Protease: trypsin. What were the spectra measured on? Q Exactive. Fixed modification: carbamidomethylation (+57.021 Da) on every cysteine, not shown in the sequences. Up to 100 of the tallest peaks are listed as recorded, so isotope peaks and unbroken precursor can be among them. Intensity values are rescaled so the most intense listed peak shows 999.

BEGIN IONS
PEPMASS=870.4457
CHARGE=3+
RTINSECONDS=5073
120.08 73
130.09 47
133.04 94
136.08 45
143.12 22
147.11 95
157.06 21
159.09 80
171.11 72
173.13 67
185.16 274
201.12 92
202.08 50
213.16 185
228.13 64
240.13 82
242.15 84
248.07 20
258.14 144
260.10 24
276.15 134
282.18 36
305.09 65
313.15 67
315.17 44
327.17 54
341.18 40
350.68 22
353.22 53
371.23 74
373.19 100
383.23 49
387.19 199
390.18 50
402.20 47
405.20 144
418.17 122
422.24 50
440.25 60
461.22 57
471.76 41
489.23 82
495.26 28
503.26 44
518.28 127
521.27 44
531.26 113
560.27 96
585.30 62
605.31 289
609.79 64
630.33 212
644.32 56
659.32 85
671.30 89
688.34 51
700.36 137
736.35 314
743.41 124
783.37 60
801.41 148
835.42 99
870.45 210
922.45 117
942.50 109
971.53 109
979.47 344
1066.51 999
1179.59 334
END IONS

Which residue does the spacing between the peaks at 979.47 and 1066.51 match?
For a gap of 87.04, the match is serine (S), with residue mass 87.03.

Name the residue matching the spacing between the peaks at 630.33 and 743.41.
The two peaks differ by 113.08; this matches leucine or isoleucine (L/I), residue mass 113.08.

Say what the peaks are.
147.11 y1 +K, 276.15 y2 +E, 405.20 y3 +E, 518.28 y4 +I, 605.31 y5 +S, 736.35 y6 +M, 835.42 y7 +V, 922.45 y8 +S, 979.47 y9 +G, 1066.51 y10 +S, 1179.59 y11 +I, 213.16 b2 +IV, 373.19 b3 +C, 630.33 b6 +SGL, 743.41 b7 +L, 942.50 b9 +QA, 130.09 y1-NH3, 258.14 y2-H2O, 387.19 y3-H2O, 185.16 a2, 870.45 p^3, 143.12 int. GL-CO, 171.11 int. GL, 173.13 int. IS-CO, 201.12 int. IS, 202.08 int. SN, 228.13 int. NL, 242.15 int. LQ, 248.07 int. CS, 260.10 int. VC, 305.09 int. CSG, 315.17 int. SNL, 371.23 int. SGLL, 402.20 int. SSNL, 418.17 int. CSGL, 133.04 immonium C(cam)

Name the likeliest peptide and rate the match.
IVCSGLLQASSSNLISGSVMSIEEK
ID confidence: very strong

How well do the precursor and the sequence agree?
The m/z should be 870.4435 in theory, so the error is +2.5 ppm.

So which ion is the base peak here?
Peak m/z 1066.51 -> y10: the last 10 residues (SGSVMSIEEK), charge 1+.

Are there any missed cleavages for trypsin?
Zero missed sites.